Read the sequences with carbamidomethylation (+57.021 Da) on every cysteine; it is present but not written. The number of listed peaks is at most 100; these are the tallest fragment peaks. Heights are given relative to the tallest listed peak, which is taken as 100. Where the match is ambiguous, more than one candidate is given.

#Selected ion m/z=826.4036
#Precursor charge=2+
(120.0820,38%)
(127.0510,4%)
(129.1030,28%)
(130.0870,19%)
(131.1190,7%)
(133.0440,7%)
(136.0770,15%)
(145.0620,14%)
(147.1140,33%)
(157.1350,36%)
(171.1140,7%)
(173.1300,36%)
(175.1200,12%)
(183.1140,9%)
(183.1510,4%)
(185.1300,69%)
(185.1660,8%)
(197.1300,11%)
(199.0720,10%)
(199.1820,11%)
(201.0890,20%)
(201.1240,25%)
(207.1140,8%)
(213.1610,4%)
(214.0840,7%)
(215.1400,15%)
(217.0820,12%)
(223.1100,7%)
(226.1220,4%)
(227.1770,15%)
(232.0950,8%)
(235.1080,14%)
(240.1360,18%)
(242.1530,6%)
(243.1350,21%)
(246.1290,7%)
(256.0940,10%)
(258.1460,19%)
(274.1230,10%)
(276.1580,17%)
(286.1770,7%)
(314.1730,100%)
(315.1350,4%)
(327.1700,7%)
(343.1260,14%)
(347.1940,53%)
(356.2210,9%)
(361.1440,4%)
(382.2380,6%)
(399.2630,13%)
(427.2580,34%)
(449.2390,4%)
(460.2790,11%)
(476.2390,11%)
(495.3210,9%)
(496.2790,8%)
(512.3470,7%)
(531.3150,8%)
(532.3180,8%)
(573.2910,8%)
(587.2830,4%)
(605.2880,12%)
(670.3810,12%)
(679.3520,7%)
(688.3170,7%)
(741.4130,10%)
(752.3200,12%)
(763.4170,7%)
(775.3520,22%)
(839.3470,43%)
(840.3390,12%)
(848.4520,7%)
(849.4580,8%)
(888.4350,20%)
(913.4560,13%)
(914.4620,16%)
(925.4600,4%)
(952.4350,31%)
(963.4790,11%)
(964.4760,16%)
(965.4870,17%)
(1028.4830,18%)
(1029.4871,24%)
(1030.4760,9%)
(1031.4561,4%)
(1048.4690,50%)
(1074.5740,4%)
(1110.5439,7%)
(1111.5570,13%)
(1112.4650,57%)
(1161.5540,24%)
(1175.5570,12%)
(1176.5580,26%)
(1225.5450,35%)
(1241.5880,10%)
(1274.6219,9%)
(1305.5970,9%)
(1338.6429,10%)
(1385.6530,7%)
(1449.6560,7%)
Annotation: 147.1140 y1 +K, 276.1580 y2 +E, 347.1940 y3 +A, 476.2390 y4 +E, 605.2880 y5 +E, 752.3200 y6 +M[Oxidation], 839.3470 y7 +S, 952.4350 y8 +L, 1112.4650 y9 +C, 1225.5450 y10 +L, 1338.6429 y11 +L, 185.1300 b2 +LA, 314.1730 b3 +E, 427.2580 b4 +L, 1176.5580 b10, 1305.5970 b11 +E, 129.1030 y1-H2O, 130.0870 y1-NH3, 258.1460 y2-H2O, 688.3170 y6-CH4SO, 775.3520 y7-CH4SO, 888.4350 y8-CH4SO, 1048.4690 y9-CH4SO, 1161.5540 y10-CH4SO, 1449.6560 y12-H2O, 157.1350 a2, 286.1770 a3, 399.2630 a4, 173.1300 LS-CO internal, 183.1140 LS-H2O internal, 199.1820 LL-CO internal, 201.0890 AE internal, 201.1240 LS internal, 215.1400 EL-CO internal, 227.1770 LL internal, 243.1350 EL internal, 246.1290 LC-CO internal, 274.1230 LC internal, 356.2210 ELL internal, 133.0440 immonium C(cam)
Proposed sequence: LAELLCLSM[Oxidation]EEAEK (firm, 99%)
PTMs: oxidation on M9 | Monoisotopic mass: 1650.7845 Da | Error: +5.0 ppm | Matched intensity: 63% | Bonds covered: 12 of 13 | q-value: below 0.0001 | Precursor neutral mass: 1650.793 Da | Stretches of unproven order: L1-A2

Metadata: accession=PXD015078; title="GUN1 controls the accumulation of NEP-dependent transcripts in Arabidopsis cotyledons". Species sampled: Arabidopsis thaliana. Conditions of this sample: strain: Col-0; genotype: wild type; material: seedlings (cotyledons); treatment: lincomycin; time: 6 days after sowing; extract: soluble protein fraction. The digesting enzyme was trypsin. The instrument was Q Exactive.